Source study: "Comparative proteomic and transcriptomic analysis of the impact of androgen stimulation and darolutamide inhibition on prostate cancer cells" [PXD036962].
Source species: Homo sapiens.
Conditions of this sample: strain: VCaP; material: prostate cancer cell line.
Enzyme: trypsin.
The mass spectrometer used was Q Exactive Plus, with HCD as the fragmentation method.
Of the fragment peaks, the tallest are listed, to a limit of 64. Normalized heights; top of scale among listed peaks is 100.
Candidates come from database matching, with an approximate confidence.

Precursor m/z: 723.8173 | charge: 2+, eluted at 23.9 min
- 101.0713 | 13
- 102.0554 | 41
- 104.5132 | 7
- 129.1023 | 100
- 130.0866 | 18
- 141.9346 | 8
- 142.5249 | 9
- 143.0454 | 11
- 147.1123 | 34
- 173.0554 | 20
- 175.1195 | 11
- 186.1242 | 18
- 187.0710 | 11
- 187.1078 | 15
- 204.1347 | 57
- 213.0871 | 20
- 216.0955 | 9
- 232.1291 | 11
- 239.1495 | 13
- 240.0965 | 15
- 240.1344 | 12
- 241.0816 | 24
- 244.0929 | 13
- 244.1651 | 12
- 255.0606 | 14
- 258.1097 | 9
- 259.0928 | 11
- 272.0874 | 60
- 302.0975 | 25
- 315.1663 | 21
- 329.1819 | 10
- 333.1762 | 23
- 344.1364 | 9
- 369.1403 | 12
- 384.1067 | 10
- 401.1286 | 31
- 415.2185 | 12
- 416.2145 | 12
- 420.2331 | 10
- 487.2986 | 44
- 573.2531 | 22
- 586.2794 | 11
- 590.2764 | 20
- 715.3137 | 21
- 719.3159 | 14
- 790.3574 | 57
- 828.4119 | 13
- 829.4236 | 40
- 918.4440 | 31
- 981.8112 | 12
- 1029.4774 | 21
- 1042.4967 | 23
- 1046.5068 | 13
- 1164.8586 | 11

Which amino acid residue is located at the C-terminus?
Lysine, K.

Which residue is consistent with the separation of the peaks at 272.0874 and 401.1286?
With a residue mass of 129.0426, glutamate (E) matches the gap of 129.0412.

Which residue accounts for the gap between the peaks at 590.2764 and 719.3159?
Measured gap 129.0395 versus residue mass 129.0426: a match to glutamate (E).

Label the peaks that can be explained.
y1 (147.1123) | y2 (204.1347) | y3 (333.1762) | y5 (590.2764) | y6 (719.3159) | y7 (790.3574) | y8 (918.4440) | y9 (1046.5068) | b1 (143.0454) | b2 (272.0874) | b3 (401.1286) | y1-H2O (129.1023) | y1-NH3 (130.0866) | y2-H2O (186.1242) | y2-NH3 (187.1078) | y3-H2O (315.1663) | y5-NH3 (573.2531) | y9-NH3 (1029.4774) | b2-NH3 (255.0606) | b3-NH3 (384.1067) | a2 (244.0929) | precursor-NH3++ (715.3137) | internal-EG (187.0710) | internal-EQ-H2O (240.0965) | internal-EE-H2O (241.0816) | internal-EQ (258.1097) | internal-EE (259.0928) | internal-KAE (329.1819) | Q immonium (101.0713) | E immonium (102.0554)

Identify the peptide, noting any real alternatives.
[Formyl]-NEEQKAEQEEGK
Confidence in the match: 85%

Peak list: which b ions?
b1, b2 and b3.